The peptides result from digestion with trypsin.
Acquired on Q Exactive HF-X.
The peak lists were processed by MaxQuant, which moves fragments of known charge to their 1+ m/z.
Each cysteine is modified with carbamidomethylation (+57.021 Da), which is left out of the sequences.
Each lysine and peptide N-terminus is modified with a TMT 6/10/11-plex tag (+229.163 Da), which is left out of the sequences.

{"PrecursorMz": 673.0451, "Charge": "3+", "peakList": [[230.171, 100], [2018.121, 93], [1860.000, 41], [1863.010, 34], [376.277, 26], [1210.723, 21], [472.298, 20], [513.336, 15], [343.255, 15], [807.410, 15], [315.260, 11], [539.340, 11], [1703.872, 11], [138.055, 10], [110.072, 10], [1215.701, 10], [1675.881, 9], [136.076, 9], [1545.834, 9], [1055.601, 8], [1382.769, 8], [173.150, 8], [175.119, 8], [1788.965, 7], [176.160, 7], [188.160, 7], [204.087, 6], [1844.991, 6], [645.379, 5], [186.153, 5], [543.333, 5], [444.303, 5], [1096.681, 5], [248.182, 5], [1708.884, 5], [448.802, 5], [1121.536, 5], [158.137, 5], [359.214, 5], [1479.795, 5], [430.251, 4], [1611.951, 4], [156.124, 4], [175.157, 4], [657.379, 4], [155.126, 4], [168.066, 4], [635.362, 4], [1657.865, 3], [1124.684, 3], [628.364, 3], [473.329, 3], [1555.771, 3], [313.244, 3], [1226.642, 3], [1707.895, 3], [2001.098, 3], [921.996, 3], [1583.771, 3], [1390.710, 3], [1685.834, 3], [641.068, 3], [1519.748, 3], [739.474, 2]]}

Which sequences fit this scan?
#1 LEYGDNAEKYK	confident, 99%

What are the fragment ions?
376.277 y1, 539.340 y2, 448.802 y3++, 1096.681 y5, 1210.723 y6, 1382.769 y8, 1545.834 y9, 343.255 b1, 472.298 b2, 635.362 b3, 807.410 b5, 1121.536 b8, 1657.865 y10-NH3, 315.260 a1, 444.303 a2, 136.076 imm(Y), 230.171 cleaved tag

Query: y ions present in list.
y1, y2, y3, y5, y6, y8 and y9.

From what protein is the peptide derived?
RNA transcription, translation and transport factor protein (RTRAF, Q9Y224), residues 90 to 100.

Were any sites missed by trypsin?
No cut occurred after K9, so the count is 1.

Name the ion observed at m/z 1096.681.
The peak at m/z 1096.681 comes from y5, that is, the last 5 residues (AEKYK), charge 1+.